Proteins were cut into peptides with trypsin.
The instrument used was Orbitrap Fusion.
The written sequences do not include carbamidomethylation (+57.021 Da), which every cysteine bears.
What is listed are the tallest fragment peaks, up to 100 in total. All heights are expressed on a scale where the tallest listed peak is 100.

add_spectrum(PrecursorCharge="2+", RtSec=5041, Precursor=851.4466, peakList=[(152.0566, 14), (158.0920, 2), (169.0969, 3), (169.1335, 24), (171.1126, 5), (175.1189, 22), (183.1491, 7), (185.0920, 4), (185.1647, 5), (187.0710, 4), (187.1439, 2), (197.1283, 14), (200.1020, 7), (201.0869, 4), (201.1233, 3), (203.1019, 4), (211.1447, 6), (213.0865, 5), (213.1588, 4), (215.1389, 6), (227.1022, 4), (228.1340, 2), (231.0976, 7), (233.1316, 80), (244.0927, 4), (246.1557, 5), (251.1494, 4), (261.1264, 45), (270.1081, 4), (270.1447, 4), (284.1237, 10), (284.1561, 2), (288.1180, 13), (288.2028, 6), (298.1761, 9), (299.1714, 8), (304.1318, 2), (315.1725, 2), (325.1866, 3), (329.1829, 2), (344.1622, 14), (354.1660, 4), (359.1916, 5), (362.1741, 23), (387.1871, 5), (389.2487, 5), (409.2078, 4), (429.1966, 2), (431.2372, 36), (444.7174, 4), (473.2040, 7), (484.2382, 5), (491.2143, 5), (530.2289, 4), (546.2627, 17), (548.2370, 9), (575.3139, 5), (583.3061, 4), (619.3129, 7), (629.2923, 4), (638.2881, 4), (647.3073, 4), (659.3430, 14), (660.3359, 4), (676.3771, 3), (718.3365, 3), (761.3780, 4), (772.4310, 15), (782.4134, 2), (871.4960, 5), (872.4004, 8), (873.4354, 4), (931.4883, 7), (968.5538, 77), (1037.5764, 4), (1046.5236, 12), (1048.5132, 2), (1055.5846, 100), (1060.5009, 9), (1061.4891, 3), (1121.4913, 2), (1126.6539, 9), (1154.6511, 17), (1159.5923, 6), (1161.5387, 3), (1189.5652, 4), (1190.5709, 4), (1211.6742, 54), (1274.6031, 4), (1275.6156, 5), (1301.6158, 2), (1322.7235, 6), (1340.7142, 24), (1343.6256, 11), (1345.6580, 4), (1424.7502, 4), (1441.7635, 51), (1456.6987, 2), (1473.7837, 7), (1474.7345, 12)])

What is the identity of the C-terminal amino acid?
Arginine (R).

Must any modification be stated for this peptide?
Yes, record oxidation on M1.

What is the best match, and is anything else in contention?
M(ox)ITEGVSPVLIDNAAR
Certainty: near certain, 99%

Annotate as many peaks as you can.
{"y10": 1055.5846, "a2": 233.1316, "y9": 968.5538, "y12": 1211.6742, "y14": 1441.7635, "b2": 261.1264, "y4": 431.2372, "y13": 1340.7142, "b3": 362.1741, "y1": 175.1189, "y5": 546.2627, "y11": 1154.6511, "y7": 772.4310, "b2-CH4SO": 197.1283, "y6": 659.3430, "b3-H2O": 344.1622, "internal-TEG": 288.1180, "b3-CH4SO": 298.1761, "b5": 548.2370, "b4-H2O": 473.2040, "a6": 619.3129, "internal-TE": 231.0976, "internal-IT": 215.1389, "b4": 491.2143, "y8": 871.4960, "internal-VL-CO": 185.1647, "internal-TEGV": 387.1871, "y2": 246.1557, "b5-CH4SO": 484.2382, "internal-TE-H2O": 213.0865, "y10-H2O": 1037.5764, "b6-CH4SO": 583.3061, "b5-H2O": 530.2289, "internal-TEG-H2O": 270.1081, "internal-VL": 213.1588, "b6-H2O": 629.2923, "internal-EG": 187.0710, "b6": 647.3073, "internal-SP": 185.0920, "internal-TE-CO": 203.1019, "internal-IT-CO": 187.1439, "y1-NH3": 158.0920}